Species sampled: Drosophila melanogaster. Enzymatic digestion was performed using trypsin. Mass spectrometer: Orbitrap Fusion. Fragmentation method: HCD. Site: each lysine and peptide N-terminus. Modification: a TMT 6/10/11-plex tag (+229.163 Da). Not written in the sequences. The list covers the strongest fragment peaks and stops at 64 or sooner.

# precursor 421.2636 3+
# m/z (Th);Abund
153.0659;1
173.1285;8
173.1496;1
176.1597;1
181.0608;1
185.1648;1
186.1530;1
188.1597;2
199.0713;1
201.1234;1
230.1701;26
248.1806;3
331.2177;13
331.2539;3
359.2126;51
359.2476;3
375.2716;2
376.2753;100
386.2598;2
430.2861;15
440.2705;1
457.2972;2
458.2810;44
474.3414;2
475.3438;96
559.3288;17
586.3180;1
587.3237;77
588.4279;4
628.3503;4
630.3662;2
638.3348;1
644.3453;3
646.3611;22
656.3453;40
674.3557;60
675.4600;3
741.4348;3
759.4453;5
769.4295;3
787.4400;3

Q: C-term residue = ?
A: K, that is, lysine.

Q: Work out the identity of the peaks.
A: 376.28 -> y1+; 475.34 -> y2+; 587.32 -> b3+; 674.36 -> b4+; 359.21 -> b1+; 458.28 -> b2+; 656.35 -> b4-H2O+; 230.17 -> intact tag; 646.36 -> a4+; 559.33 -> a3+; 430.29 -> a2+; 331.22 -> a1+; 173.13 -> internal-SI-CO; 759.45 -> a5+; 588.43 -> y3+; 787.44 -> b5+; 675.46 -> y4+; 359.25 -> y1-NH3+; 769.43 -> b5-H2O+; 440.27 -> b2-H2O+; 201.12 -> internal-SI

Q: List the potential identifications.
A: EVESIVK
ID confidence: 0.99
Other contenders: none found

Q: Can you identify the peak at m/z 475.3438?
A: You are looking at y2+ at m/z 475.3438, which corresponds to the last 2 residues (VK), charge 1+.